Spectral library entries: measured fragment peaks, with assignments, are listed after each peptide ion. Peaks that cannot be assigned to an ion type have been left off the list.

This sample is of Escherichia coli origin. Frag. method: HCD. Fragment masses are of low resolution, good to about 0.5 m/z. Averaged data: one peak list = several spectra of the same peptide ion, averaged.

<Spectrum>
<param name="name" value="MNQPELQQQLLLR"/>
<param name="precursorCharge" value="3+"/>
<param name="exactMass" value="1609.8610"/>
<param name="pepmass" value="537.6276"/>
<mz_values>246.1 271.2 288.3 357.3 374.2 375.2 401.3 402.3 421.2 454.2 471.3 485.3 514.4 515.4 582.3 583.2 600.3 601.3 619.5 624.4 642.5 643.5 713.4 714.4 770.5 771.5 841.5 898.5 899.7 1011.7</mz_values>
<intensity_values>22.6 8.0 33.9 19.3 49.0 10.7 57.3 12.6 6.6 10.5 11.5 6.5 97.0 24.1 7.1 14.3 45.2 17.1 14.4 7.1 100.0 30.2 26.0 13.3 90.1 40.5 11.9 23.8 9.2 13.9</intensity_values>
<ion>"b2" "y2-NH3" "y2" "b6^2" "b3" "b3 isotope" "y3" "y3 isotope" "b7^2" "b4-NH3" "b4" "b8^2" "y4" "y4 isotope" "b5-H2O" "b5-NH3" "b5" "b5 isotope" "y10^2" "y5-H2O" "y5" "y5 isotope" "b6" "b6 isotope" "y6" "y6 isotope" "b7" "y7" "y7 isotope" "y8"</ion>
</Spectrum>
Match confidence: firm

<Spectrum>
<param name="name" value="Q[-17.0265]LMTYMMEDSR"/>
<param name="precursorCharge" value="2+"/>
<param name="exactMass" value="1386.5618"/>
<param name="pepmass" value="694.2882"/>
<mz_values>262.2 328.2 356.2 377.2 439.2 457.3 488.3 506.3 602.3 637.3 638.4 768.3 769.3 931.5 932.4 1032.5</mz_values>
<intensity_values>82.6 13.0 66.9 37.9 68.5 37.1 14.2 26.8 24.6 63.4 21.7 100.0 48.4 58.4 36.7 36.0</intensity_values>
<ion>"y2" "a3" "b3" "y3" "b4-H2O" "b4" "y4-H2O" "y4" "b5-H2O" "y5" "y5 isotope" "y6" "y6 isotope" "y7" "y7 isotope" "y8"</ion>
</Spectrum>
Match confidence: firm